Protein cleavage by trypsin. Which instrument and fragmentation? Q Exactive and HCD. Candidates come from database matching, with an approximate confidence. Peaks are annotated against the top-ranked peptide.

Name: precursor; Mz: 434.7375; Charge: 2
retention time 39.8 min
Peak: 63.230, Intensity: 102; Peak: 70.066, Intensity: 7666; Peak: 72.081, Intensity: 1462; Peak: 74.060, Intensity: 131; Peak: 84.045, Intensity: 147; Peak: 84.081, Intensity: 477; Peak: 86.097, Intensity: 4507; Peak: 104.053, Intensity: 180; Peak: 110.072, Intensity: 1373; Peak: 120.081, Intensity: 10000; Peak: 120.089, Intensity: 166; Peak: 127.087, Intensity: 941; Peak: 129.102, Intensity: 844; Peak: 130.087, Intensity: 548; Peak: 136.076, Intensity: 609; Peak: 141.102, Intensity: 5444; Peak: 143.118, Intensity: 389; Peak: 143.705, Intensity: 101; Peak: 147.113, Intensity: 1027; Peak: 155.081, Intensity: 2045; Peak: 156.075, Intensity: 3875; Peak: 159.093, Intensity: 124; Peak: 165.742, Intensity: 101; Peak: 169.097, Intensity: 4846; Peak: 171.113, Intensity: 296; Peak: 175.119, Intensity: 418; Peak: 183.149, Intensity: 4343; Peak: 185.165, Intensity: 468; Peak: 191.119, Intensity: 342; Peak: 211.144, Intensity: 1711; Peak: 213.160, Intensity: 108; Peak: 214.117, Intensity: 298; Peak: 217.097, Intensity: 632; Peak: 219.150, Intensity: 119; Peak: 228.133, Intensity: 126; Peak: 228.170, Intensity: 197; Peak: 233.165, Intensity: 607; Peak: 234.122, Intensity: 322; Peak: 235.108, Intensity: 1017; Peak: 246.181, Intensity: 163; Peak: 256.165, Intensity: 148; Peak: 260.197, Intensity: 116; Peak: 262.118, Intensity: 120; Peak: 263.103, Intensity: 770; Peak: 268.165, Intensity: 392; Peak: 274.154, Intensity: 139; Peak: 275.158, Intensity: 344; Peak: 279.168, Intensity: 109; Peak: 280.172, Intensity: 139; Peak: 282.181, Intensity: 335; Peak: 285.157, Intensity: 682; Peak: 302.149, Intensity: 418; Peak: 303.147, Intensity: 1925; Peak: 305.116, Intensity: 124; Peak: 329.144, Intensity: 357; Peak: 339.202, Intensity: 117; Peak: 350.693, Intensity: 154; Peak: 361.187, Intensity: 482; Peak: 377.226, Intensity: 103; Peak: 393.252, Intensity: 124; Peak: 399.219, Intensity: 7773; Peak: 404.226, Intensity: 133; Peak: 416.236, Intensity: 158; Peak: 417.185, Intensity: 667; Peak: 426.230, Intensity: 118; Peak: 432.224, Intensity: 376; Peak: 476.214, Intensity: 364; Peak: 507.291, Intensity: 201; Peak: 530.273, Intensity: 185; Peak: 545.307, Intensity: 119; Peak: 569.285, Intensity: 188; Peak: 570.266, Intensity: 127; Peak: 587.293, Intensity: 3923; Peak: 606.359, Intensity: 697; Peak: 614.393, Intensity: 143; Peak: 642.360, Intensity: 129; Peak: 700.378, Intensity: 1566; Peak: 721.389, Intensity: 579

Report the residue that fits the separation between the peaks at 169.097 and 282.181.
The residue mass of leucine or isoleucine (L/I) is 113.084, which matches the gap of 113.084.

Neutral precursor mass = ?
The value is 867.460 Da, the product of (m/z − 1.00728) and 2.

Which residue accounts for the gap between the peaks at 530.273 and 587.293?
The spacing of 57.020 matches glycine (G), whose residue mass is 57.021.

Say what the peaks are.
y1 +H (156.08), y2 +F (303.15), y3 +N (417.19), y4 +L (530.27), y5 +G (587.29), y6 +L (700.38), y6++ (350.69), y7++ +P (399.22), b2 +AP (169.10), b3 +L (282.18), b4 +G (339.20), y5-NH3 (570.27), a2 (141.10), int. LG-CO (143.12), int. LG (171.11), int. PL-CO (183.15), int. PL (211.14), int. LN (228.13), int. NF-CO (234.12), int. NF (262.12), int. PLG (268.17), int. GLN (285.16), int. GLNF (432.22), int. PLGLNF (642.36), imm(P) (70.07), imm(L/I) (86.10), imm(H) (110.07), imm(F) (120.08)

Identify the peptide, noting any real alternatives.
APLGLNFH, probability 0.99

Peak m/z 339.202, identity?
m/z 339.202 = b4; the first 4 residues (APLG), charge 1+.